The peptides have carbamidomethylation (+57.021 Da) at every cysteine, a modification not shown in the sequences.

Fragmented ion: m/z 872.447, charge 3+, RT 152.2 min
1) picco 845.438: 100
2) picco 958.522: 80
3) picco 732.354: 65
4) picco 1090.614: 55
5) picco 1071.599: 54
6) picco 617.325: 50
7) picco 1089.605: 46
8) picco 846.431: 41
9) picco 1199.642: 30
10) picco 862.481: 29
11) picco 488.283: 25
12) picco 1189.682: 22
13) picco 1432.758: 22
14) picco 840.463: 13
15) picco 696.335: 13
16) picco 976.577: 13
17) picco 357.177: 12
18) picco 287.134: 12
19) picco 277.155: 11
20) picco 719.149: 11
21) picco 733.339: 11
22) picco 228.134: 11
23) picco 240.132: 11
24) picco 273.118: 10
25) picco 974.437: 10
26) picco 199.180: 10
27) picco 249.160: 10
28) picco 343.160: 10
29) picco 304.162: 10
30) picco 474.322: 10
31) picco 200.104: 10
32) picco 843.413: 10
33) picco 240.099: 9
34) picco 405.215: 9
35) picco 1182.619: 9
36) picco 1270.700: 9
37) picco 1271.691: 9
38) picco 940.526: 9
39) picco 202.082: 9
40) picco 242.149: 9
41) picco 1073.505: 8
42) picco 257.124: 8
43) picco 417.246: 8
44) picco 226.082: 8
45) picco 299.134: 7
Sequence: IYQQYFMVSNAAQLLIDEALER
Match probability: 0.99
Other contenders: none
Formula: C118H183N29O36S
Explained intensity: 56%
Cleavages seen: 15 of 21
Protein: Alpha-1,4 glucan phosphorylase (glgP, A0AAX1K2T9)
Taxon: Streptococcus mutans
Neutral mass: 2614.319 Da
Order not fixed by the main ion series: I1-Y2, Q4-Y5, S9-A11, A12-Q13, E21-R22
Fragment matches: {"internal AQ": 200.104, "internal SN": 202.082, "internal QL": 242.149, "a(2)": 249.160, "internal QQ": 257.124, "internal SNA": 273.118, "b(2)": 277.155, "y(2)-NH3": 287.134, "y(2)": 304.162, "b(3)": 405.215, "y(3)": 417.246, "y(4)": 488.283, "y(5)": 617.325, "b(5)": 696.335, "y(6)": 732.354, "b(6)": 843.413, "y(7)": 845.438, "y(8)": 958.522, "b(7)": 974.437, "y(9)": 1071.599, "b(8)": 1073.505, "y(11)": 1270.700}

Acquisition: organism=Streptococcus mutans serotype C. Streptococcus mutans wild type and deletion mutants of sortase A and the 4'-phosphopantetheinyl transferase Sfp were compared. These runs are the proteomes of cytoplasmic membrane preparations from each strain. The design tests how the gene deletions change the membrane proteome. Recorded for this sample: material: cytoplasmic membrane; medium: Terleckyj defined medium; genotype: sfp deletion. Cleavage enzyme: trypsin. Note that the instrument was Q Exactive HF.